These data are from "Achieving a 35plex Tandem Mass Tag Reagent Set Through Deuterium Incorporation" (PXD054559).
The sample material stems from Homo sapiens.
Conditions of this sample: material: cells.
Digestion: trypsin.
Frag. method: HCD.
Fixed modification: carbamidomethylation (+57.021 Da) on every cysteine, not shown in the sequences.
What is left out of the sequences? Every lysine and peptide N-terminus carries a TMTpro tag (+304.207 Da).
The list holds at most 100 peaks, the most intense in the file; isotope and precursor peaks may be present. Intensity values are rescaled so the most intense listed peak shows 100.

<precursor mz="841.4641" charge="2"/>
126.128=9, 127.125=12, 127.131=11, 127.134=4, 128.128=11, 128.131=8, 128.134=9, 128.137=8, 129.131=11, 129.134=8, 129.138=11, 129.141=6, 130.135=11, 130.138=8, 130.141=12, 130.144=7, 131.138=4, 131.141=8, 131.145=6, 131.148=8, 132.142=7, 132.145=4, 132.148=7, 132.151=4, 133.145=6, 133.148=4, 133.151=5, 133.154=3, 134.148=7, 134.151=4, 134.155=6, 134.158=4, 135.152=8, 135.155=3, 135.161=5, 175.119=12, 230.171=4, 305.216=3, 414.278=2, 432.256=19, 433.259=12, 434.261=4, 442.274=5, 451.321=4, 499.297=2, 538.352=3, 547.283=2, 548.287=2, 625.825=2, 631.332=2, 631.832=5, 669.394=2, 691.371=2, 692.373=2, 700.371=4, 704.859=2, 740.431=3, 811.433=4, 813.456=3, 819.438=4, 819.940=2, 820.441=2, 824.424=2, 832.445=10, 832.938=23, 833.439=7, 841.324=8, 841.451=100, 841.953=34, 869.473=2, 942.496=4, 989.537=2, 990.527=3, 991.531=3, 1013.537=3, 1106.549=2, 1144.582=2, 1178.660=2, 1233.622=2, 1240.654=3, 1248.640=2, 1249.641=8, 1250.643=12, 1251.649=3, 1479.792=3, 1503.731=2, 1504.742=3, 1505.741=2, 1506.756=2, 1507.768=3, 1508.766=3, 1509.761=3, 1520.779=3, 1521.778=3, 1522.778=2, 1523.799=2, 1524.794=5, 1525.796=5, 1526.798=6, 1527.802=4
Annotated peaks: 451.321 -> y1, 538.352 -> y2, 669.394 -> y3, 740.431 -> y4, 869.473 -> y5, 1240.654 -> y9, 442.274 -> b1, 499.297 -> b2, 700.371 -> b4, 813.456 -> b5, 942.496 -> b6, 1013.537 -> b7, 1144.582 -> b8, 414.278 -> a1, 305.216 -> tag ion, 126.128 -> reporter ion, 127.125 -> reporter ion, 127.131 -> reporter ion, 127.134 -> reporter ion, 128.128 -> reporter ion, 128.131 -> reporter ion, 128.134 -> reporter ion, 128.137 -> reporter ion, 129.131 -> reporter ion, 129.134 -> reporter ion, 129.138 -> reporter ion, 129.141 -> reporter ion, 130.135 -> reporter ion, 130.138 -> reporter ion, 130.141 -> reporter ion, 130.144 -> reporter ion, 131.138 -> reporter ion, 131.141 -> reporter ion, 131.145 -> reporter ion, 131.148 -> reporter ion, 132.142 -> reporter ion, 132.145 -> reporter ion, 132.148 -> reporter ion, 132.151 -> reporter ion, 133.145 -> reporter ion, 133.148 -> reporter ion, 133.151 -> reporter ion, 133.154 -> reporter ion, 134.148 -> reporter ion, 134.151 -> reporter ion, 134.155 -> reporter ion, 134.158 -> reporter ion, 135.152 -> reporter ion, 135.155 -> reporter ion, 135.161 -> reporter ion
Candidate: HGSNIEAMSK
Certainty: 99%
Formula: C59[13C]14H122N16[15N]4O22S
Precursor error: +1.3 ppm
Explained intensity: 45%
Cleavages seen: 8 of 9
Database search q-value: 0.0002
Protein's organism: Homo sapiens
Measured neutral mass: 1680.914 Da